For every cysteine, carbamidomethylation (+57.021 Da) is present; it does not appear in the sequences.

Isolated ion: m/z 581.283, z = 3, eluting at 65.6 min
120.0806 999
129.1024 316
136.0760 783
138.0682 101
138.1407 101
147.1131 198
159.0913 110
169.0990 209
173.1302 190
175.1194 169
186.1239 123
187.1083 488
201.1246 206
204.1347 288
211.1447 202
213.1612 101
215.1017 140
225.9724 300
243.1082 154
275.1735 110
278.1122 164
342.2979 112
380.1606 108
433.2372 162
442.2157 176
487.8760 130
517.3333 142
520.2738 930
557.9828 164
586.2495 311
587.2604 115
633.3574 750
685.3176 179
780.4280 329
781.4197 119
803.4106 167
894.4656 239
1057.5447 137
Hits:
1) DVNQEVYNFLSSAGAK 98%
Share of listed intensity explained: 68%; Backbone bonds with an ion: 10 of 15; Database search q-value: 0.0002; Observed mass: 1740.827 Da; Order not fixed by the main ion series: D1-V2, N3-E5, S12-A13, G14-A15
Annotation:
| m/z | ion |
|---|---|
| 120.0806 | immonium F |
| 129.1024 | y1-H2O |
| 136.0760 | immonium Y |
| 147.1131 | y1 |
| 187.1083 | a2 |
| 201.1246 | y2-NH3 |
| 215.1017 | b2 |
| 243.1082 | NQ internal |
| 275.1735 | y3 |
| 278.1122 | YN internal |
| 433.2372 | y5 |
| 520.2738 | y6 |
| 586.2495 | b5 |
| 633.3574 | y7 |
| 685.3176 | b6 |
| 780.4280 | y8 |
| 894.4656 | y9 |
| 1057.5447 | y10 |

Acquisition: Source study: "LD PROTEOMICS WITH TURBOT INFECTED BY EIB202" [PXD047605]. The sample comes from Scophthalmus maximus. The sample: material: liver lipid droplets; time: 48 hours post-injection; treatment: PBS injection (control). Protein digestion was performed with trypsin. The instrument was Q Exactive HF, and the fragmentation method was HCD.